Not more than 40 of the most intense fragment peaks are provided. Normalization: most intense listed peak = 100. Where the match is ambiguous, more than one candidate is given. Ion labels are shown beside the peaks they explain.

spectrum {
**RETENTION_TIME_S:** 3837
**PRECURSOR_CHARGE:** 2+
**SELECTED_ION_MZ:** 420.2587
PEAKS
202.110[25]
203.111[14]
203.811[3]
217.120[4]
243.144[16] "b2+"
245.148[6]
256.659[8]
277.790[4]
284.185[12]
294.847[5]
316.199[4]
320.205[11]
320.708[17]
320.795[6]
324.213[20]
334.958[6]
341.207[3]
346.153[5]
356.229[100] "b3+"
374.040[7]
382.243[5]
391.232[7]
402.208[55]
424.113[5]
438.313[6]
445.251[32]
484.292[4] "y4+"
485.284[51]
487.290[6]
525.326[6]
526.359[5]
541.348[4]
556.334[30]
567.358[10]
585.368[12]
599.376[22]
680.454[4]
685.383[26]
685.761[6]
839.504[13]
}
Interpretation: NKLSHIK [low]
Neutral mass: 838.503 Da

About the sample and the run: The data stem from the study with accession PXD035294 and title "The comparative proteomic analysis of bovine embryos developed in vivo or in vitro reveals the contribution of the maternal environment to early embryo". The sample was sourced from Bos taurus. Digestion enzyme: trypsin. Mass spectrometer: timsTOF.